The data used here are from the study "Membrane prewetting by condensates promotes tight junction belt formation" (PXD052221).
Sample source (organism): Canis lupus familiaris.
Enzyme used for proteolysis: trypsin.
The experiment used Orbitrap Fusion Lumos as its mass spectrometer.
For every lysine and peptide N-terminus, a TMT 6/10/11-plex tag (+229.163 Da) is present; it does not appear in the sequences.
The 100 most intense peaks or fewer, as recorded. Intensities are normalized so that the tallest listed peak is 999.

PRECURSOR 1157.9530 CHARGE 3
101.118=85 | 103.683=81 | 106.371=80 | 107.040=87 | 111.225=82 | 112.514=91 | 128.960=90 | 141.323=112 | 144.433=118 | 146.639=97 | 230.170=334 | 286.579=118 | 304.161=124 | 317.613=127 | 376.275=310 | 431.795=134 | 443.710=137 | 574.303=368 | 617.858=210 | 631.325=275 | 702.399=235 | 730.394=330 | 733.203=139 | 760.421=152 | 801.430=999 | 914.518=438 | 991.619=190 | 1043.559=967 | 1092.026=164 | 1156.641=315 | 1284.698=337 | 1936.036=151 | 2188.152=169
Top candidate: TQDGVALEIQPLNSQEGIDNEEKEK - confident
Mods: only the fixed ones; Formula: C140[13C]12H250N35[15N]3O53; Intensity explained: 71%; Source protein: Calcium-transporting ATPase (ATP2B4, A0A8C0SG94)
Matched peaks: b6 (801.430); b8 (1043.559); b7 (914.518); b3 (574.303); b10 (1284.698); tag ion (230.170); b5 (730.394); y1 (376.275); b4 (631.325); a5 (702.399); y6²⁺ (617.858); y4 (991.619); y15 (2188.152); y9²⁺ (760.421); y3²⁺ (431.795)